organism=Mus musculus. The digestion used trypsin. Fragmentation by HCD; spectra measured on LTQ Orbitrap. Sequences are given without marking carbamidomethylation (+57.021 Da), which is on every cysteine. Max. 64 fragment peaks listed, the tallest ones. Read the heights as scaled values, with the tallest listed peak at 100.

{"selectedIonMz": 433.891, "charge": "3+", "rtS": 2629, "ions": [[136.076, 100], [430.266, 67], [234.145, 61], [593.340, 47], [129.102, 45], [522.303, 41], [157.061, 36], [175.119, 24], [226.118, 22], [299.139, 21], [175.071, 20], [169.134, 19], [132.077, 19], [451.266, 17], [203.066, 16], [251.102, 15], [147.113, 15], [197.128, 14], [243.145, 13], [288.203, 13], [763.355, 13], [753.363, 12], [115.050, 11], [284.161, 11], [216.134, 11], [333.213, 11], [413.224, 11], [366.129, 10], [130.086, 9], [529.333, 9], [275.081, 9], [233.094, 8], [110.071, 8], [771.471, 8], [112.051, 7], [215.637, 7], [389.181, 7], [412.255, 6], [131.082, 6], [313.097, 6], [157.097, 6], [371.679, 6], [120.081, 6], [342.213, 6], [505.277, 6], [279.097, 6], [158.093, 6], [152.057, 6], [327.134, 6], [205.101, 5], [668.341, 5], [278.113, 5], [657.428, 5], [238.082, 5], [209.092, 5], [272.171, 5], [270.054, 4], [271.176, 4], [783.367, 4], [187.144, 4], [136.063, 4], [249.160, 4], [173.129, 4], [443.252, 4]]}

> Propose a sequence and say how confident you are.
SDYYNKVPVSK
Chance of being right: 99%

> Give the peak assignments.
{"136.076": "Imm-Y", "430.266": "y4", "234.145": "y2", "129.102": "y1-H2O", "175.071": "a2", "203.066": "b2", "147.113": "y1", "284.161": "internal PVS", "216.134": "y2-H2O", "333.213": "y3", "366.129": "b3", "130.086": "y1-NH3", "529.333": "y5", "771.471": "y7", "215.637": "y4^2", "412.255": "y4-H2O", "342.213": "internal NKV", "505.277": "internal YNKV", "657.428": "y6"}